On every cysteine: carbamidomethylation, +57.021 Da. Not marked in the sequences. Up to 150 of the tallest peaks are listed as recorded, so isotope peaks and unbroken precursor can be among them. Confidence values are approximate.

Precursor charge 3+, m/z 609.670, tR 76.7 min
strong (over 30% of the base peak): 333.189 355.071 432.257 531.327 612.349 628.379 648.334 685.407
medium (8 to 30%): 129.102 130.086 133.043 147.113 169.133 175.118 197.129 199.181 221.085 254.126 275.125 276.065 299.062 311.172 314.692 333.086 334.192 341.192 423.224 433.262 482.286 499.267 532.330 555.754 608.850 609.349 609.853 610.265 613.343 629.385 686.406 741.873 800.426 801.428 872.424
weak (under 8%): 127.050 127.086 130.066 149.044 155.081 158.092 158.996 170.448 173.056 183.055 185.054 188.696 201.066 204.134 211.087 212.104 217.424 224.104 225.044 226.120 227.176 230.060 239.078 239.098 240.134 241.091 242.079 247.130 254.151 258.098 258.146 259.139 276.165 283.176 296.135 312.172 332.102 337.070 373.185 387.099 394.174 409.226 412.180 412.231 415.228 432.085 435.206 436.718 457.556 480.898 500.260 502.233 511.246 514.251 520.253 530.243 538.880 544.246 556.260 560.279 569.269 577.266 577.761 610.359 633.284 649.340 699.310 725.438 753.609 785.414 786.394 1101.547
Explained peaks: 147.113 [y1 +K]; 204.134 [y2 +G]; 341.192 [y3 +H]; 412.231 [y4 +A]; 499.267 [y5 +S]; 612.349 [y6 +I]; 725.438 [y7 +L]; 800.426 [y14^2]; 227.176 [b2 +IL]; 1101.547 [b9]; 129.102 [y1-H2O]; 130.086 [y1-NH3]; 169.133 [b3-H2O^2]; 199.181 [a2]
Assignment: ILKM(ox)LEDQNLISAHGK picked at isotope +1
ID confidence: 0.99
Next best: none found
PTMs: oxidation on M4 | Elemental formula: C79H136N22O25S | Monoisotopic mass: 1824.9768 Da | Bonds covered: 8 of 15 | Stretches of unproven order: K3-N9

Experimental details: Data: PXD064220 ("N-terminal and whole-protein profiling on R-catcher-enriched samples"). Sample conditions: organism: Homo sapiens; material: cell line lysate, R-catcher-enriched proteins; treatment: R-catcher pull-down (N-terminal arginylation binder); extract: whole-protein tryptic digest, high-pH RPLC fractionated; fraction: high-pH fraction 09. Enzymatic digestion was performed using trypsin. Instrument and fragmentation method: Q Exactive, HCD.